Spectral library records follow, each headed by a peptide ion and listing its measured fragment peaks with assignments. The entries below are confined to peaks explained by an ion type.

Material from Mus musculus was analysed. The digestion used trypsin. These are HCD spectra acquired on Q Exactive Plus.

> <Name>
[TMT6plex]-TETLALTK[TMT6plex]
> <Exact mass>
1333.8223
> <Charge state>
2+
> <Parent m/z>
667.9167
# ProductMz	RelativeIntensity	label
230.169	1.00	tag ion
331.216	0.13	b1
376.274	0.37	y1
432.263	0.06	a2
460.259	0.18	b2
477.321	0.16	y2
561.307	0.18	b3
590.405	0.15	y3
646.398	0.07	a4
658.910	0.09	precursor-H2O++
661.442	0.15	y4
674.389	0.16	b4
745.427	0.24	b5
774.526	0.07	y5
858.509	0.12	b6
875.571	0.06	y6
1004.609	0.06	y7
END
Match confidence: 0.99

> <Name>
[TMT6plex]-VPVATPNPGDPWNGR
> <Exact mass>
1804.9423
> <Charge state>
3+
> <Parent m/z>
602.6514
# ProductMz	RelativeIntensity	label
158.092	0.07	y1-NH3
175.118	0.25	y1
184.107	0.11	internal PN-CO
197.128	0.07	internal PV
212.102	0.30	internal PN
230.169	0.49	tag ion
270.107	0.18	internal PGD
301.243	0.23	a1
329.237	0.62	b1
346.183	0.06	y3
449.711	0.06	y8++
497.363	0.07	a3
525.358	0.26	b3
596.395	0.29	b4
612.285	0.07	y5-NH3
629.313	1.00	y5
679.431	0.09	b5-H2O
697.442	0.23	b5
898.411	0.20	y8
END
Match confidence: 0.99

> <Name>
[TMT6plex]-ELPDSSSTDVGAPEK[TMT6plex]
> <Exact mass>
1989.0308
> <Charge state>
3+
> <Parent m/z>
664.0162
# ProductMz	RelativeIntensity	label
213.086	0.07	internal PD
230.170	0.40	tag ion
301.688	0.35	y3++
359.212	0.25	b1
376.275	0.57	y1
444.301	0.07	a2
472.296	0.55	b2
505.317	0.26	y2
602.370	1.00	y3
673.406	0.09	y4
684.375	0.38	b4
730.427	0.31	y5
753.396	0.09	b5-H2O
771.404	0.16	b5
840.428	0.10	b6-H2O
858.438	0.14	b6
927.458	0.07	b7-H2O
1161.544	0.18	b9
END
Match confidence: 0.99